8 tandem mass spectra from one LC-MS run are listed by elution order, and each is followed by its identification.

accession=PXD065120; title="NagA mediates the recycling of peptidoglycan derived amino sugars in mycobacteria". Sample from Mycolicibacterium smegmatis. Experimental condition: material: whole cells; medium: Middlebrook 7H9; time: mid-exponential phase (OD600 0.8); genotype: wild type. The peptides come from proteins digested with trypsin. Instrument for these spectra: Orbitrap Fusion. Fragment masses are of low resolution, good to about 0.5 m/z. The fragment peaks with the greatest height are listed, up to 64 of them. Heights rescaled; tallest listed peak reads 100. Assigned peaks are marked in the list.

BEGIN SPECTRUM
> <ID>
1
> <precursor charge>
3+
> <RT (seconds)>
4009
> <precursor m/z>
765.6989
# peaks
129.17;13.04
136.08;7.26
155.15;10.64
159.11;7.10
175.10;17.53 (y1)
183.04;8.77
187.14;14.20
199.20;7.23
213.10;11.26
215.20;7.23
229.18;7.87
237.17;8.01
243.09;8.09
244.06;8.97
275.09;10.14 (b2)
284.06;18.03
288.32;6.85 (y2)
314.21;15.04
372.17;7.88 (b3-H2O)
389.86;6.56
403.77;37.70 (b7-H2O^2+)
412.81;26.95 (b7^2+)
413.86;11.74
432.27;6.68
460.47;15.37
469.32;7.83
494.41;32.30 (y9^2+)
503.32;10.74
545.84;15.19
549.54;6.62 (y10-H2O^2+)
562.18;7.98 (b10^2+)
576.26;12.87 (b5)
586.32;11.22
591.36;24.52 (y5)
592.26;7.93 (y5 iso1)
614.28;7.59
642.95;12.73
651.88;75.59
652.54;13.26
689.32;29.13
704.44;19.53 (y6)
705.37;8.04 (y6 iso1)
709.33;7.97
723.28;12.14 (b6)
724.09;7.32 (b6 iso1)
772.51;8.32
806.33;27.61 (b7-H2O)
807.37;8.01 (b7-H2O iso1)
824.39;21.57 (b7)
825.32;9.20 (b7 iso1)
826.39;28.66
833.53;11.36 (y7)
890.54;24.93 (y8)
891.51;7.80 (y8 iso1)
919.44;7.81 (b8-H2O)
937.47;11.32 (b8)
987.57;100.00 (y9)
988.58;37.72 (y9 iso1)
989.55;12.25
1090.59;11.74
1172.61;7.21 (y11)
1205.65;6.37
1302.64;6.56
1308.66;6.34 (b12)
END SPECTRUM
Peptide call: HHDGEFTIADGQPGEITMALR 99%
Chemical formula: C98H151N29O33S | Bonds covered: 13 of 20 | Measured neutral mass: 2294.075 Da

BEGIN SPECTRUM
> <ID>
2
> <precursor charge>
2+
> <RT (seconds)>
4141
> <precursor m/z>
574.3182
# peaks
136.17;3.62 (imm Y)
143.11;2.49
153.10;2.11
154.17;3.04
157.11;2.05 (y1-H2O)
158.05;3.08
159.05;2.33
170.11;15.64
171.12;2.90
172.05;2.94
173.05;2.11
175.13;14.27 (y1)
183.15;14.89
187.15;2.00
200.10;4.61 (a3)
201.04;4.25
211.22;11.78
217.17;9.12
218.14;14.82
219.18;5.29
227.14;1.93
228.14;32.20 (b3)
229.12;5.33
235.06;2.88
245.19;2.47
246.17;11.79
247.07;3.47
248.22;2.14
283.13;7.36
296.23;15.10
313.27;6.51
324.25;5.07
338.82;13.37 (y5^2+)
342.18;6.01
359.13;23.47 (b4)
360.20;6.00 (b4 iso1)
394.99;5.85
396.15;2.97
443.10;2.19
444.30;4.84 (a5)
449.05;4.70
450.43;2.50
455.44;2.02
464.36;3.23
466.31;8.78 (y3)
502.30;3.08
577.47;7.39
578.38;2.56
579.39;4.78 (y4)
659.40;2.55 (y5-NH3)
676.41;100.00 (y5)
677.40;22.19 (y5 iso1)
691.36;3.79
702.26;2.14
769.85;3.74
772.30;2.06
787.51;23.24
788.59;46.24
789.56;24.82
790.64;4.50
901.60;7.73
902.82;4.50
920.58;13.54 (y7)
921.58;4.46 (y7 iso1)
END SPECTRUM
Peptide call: GGIMLPIYQR 99%
Chemical formula: C52H86N14O13S | Bonds covered: 6 of 9 | Measured neutral mass: 1146.622 Da

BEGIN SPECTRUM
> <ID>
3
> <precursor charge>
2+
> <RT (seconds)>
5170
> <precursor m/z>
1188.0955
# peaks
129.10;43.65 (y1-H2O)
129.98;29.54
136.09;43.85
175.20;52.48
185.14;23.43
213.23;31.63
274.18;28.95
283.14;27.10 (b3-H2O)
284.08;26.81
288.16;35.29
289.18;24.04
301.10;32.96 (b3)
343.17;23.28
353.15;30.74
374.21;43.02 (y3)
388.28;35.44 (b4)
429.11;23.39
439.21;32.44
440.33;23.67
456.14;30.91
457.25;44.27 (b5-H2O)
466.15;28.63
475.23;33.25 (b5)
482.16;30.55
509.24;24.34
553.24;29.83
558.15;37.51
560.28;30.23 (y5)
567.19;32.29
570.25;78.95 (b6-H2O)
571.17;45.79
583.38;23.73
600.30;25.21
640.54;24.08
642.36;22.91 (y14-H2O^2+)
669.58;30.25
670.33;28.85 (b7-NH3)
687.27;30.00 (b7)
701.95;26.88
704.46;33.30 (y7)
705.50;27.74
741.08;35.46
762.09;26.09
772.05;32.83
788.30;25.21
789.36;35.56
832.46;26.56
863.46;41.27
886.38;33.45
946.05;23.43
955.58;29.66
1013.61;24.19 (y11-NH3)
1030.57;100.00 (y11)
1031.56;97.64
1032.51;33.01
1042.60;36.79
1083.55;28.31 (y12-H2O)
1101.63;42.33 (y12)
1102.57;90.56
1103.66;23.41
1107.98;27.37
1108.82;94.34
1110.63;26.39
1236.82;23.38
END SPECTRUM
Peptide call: DANSSLVSNWTVAPAGTGSSVNLK 90%
Chemical formula: C101H163N29O37 | Bonds covered: 9 of 23 | Measured neutral mass: 2374.176 Da

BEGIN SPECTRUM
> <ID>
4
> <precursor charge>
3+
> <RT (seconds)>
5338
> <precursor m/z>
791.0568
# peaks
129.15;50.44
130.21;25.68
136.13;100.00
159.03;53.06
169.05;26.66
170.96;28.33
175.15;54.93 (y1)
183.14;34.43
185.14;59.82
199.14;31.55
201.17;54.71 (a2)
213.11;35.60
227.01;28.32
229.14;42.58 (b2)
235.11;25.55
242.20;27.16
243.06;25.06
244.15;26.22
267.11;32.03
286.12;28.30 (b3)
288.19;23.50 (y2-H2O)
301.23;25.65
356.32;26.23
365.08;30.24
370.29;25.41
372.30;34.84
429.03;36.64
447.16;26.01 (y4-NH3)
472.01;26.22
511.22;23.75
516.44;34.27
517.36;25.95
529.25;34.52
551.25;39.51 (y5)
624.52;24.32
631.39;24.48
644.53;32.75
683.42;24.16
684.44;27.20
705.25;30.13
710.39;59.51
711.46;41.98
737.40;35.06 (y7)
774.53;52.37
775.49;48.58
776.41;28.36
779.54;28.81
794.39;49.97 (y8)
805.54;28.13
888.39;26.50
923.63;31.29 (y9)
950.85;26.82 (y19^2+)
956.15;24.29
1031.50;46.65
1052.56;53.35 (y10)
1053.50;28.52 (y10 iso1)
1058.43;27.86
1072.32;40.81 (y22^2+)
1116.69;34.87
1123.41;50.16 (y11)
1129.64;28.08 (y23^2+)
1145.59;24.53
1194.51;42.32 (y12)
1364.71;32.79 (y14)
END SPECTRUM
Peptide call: LDGADTALLHAVAAEEGSVSTGMR 99%
Chemical formula: C98H163N29O37S | Bonds covered: 13 of 23 | Measured neutral mass: 2370.149 Da

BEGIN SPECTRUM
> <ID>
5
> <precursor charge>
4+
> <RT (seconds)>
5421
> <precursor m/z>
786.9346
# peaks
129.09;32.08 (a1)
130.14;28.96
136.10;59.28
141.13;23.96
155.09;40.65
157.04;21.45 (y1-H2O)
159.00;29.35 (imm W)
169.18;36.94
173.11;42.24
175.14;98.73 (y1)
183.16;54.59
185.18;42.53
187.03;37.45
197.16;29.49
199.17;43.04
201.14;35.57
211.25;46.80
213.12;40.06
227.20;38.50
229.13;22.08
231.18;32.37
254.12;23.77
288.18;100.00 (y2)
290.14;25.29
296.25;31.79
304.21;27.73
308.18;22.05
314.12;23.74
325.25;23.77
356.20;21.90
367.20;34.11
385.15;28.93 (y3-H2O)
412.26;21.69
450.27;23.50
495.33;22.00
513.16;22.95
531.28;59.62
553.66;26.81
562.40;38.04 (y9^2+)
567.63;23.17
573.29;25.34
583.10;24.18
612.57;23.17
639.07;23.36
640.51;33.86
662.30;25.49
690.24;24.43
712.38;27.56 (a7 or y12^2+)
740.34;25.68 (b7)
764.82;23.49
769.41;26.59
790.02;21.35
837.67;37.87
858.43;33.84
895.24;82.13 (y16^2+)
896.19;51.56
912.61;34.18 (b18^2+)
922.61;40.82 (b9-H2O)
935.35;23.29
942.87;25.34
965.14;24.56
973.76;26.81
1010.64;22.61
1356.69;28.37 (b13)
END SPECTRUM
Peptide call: RLTQIGATVTEADPGVLTVVPPSWRPDLR 90%
Chemical formula: C140H230N40O42 | Bonds covered: 6 of 28 | Measured neutral mass: 3143.709 Da

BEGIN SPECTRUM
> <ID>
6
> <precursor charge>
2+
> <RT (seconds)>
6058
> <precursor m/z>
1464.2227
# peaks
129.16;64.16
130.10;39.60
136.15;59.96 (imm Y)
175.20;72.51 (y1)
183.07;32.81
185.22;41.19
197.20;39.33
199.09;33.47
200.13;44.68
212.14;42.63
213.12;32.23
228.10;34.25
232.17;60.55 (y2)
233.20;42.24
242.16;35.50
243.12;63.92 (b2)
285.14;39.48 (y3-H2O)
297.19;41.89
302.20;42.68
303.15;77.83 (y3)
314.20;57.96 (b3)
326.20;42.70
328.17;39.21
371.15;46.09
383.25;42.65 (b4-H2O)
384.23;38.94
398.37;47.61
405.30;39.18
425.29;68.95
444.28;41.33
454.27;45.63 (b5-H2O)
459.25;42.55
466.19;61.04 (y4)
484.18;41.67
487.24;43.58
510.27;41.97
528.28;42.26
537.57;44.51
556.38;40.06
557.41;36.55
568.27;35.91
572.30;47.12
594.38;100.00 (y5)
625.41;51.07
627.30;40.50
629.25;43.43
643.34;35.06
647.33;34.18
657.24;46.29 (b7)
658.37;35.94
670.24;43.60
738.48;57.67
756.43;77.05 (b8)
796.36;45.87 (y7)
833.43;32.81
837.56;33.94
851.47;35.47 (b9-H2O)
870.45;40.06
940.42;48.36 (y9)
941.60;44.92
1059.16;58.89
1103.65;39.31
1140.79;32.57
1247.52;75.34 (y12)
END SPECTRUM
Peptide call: IEASAQGVIITNVLAAEGSYGSSDQYAGR 90%
Chemical formula: C125H199N35O46 | Bonds covered: 12 of 28 | Measured neutral mass: 2926.431 Da

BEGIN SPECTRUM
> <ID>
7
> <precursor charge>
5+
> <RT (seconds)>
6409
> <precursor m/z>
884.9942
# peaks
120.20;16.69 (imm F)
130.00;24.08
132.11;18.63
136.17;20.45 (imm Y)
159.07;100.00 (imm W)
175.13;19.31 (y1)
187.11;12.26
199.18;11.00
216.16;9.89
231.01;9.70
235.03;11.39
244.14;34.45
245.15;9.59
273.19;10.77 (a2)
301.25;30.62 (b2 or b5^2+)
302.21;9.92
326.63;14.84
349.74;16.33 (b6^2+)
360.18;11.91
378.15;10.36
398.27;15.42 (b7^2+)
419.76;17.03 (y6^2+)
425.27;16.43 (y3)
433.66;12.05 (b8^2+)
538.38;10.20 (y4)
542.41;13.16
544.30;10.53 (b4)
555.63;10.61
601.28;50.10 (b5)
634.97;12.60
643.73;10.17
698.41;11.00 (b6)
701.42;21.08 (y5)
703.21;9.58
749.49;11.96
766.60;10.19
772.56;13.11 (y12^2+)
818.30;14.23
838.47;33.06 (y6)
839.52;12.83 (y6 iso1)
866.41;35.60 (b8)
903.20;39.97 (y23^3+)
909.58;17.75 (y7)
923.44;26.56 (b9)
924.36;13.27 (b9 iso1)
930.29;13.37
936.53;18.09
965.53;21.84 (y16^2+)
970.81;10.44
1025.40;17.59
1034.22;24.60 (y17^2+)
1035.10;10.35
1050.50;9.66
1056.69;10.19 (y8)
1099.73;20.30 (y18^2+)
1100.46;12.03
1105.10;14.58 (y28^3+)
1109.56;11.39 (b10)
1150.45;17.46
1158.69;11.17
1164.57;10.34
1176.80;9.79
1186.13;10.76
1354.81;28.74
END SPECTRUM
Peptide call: HYQDGPPAGWEDDFVSSYATMHAAEDWAETFAHYLHIR 99%
Chemical formula: C201H270N52O61S | Bonds covered: 19 of 37 | Measured neutral mass: 4419.935 Da

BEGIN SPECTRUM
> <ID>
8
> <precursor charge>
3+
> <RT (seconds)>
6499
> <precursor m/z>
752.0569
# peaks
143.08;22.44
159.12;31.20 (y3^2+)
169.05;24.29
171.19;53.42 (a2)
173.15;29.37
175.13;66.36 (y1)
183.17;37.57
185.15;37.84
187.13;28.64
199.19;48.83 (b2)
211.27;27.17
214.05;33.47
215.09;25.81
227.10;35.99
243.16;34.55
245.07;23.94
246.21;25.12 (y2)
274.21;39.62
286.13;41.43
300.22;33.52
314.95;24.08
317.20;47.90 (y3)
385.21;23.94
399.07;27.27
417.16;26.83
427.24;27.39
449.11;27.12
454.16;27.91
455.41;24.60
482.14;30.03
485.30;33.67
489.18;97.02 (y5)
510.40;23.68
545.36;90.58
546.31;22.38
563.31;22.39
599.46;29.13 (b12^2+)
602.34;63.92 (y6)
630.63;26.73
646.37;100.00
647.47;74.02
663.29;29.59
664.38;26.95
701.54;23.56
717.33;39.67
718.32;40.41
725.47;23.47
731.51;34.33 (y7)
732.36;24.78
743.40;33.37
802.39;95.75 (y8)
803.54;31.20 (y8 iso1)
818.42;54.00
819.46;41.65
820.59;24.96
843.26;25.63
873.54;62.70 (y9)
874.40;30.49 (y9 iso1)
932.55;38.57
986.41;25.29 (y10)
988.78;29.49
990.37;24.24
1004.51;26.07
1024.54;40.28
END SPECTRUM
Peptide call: VVIGDILDDEGAALAAELGDAAR 90%
Chemical formula: C96H160N26O36 | Bonds covered: 11 of 22 | Measured neutral mass: 2253.149 Da